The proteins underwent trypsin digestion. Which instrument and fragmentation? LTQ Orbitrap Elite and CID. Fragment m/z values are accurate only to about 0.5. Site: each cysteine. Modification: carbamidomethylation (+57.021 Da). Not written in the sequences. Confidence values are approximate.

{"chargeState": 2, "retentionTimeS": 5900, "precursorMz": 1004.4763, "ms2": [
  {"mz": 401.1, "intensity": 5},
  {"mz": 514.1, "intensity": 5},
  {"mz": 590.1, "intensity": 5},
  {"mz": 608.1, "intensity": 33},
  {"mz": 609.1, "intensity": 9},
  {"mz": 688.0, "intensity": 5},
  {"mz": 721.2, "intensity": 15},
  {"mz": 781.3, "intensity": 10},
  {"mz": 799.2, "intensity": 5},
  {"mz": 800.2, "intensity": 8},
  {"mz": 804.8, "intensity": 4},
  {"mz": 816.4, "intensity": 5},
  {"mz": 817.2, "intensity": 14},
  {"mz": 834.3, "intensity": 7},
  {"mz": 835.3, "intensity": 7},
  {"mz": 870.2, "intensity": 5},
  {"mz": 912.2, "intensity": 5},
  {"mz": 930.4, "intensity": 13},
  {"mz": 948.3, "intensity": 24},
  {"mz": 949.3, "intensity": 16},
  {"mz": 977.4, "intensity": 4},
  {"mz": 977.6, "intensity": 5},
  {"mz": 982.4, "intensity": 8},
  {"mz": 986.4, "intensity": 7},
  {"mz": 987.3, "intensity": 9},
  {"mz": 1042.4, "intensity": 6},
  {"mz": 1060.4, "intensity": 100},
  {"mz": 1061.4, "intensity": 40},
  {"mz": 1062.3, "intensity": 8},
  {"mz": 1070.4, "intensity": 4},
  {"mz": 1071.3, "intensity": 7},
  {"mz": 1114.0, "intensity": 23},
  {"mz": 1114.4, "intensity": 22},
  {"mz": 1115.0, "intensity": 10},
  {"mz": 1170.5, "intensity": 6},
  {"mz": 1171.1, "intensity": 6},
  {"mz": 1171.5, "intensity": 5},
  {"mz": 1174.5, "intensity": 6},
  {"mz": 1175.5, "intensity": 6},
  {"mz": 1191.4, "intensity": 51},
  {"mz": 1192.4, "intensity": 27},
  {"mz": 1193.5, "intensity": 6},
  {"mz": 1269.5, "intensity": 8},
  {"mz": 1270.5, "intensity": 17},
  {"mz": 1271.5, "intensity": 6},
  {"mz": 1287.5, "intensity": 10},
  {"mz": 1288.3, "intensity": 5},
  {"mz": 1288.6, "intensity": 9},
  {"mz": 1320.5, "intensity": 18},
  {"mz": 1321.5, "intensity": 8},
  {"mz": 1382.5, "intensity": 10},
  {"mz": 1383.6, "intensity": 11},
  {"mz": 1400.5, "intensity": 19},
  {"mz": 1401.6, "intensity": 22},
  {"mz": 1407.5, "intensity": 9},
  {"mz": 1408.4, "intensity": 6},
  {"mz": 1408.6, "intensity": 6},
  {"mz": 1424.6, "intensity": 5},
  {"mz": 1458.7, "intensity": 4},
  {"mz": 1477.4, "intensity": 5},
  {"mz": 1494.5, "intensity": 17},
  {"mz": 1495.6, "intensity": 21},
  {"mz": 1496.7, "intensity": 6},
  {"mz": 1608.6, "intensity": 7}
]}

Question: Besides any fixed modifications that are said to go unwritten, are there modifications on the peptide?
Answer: No, none to report.

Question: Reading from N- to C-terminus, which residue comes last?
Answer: R = arginine.

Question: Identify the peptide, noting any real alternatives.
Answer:
1. GVLMISSEMPELLGTCDR, probability 0.99

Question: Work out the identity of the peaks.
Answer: y(5) at 608.1; y(6) at 721.2; y(7) at 834.3; y(9) at 1060.4; y(10) at 1191.4; y(11) at 1320.5; y(12) at 1407.5; y(13) at 1494.5; b(4) at 401.1; b(5) at 514.1; b(9) at 948.3; b(11) at 1174.5; b(12) at 1287.5; b(13) at 1400.5; y(5)-18 at 590.1; y(9)-18 at 1042.4; y(13)-17 at 1477.4; b(8)-18 at 799.2; b(8)-17 at 800.2; b(9)-18 at 930.4; b(12)-18 at 1269.5; b(13)-18 at 1382.5; b(8) or y(7)-17 at 817.2; y(5) iso1 at 609.1; b(9) iso1 at 949.3; y(9) iso1 at 1061.4; y(10) iso1 at 1192.4; y(11) iso1 at 1321.5; y(12) iso1 at 1408.4